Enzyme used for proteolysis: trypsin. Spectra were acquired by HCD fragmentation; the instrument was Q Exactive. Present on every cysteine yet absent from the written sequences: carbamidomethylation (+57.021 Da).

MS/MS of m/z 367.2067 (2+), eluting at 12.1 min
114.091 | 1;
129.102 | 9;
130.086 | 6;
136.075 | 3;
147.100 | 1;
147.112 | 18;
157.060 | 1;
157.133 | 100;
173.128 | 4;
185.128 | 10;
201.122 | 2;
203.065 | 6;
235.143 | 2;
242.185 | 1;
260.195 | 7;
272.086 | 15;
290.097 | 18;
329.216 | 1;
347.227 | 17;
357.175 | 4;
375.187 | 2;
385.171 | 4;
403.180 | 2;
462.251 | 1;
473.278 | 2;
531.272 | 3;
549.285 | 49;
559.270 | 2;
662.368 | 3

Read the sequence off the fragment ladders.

The precursor sits at m/z 367.2067 with charge 2+, so the neutral mass is 732.399 Da.

y series, reading in from the C-terminus, initial value water plus a proton (19.018):
y1 147.112: +128.094 = K
y2 260.195: +113.083 = L/I
y3 347.227: +87.032 = S
y4 462.251: +115.024 = D
y5 549.285: +87.034 = S
y6 662.368: +113.083 = L/I
Step from the last y ion to MH+: 71.04 = A

Match: AISDSLK, calculated mass 732.402 Da. Telling L from I takes more than these masses.

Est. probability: 99%
Marked peaks:
| m/z | ion |
|---|---|
| 157.133 | a2 |
| 549.285 | y5 |
| 147.112 | y1 |
| 290.097 | internal-SDS |
| 347.227 | y3 |
| 272.086 | internal-SDS-H2O |
| 185.128 | b2 |
| 129.102 | y1-H2O |
| 260.195 | y2 |
| 130.086 | y1-NH3 |
| 203.065 | internal-SD |
| 173.128 | internal-IS-CO |
| 531.272 | y5-H2O |
| 662.368 | y6 |
| 201.122 | internal-IS |
| 403.180 | internal-ISDS |
| 462.251 | y4 |
| 329.216 | y3-H2O |
| 242.185 | y2-H2O |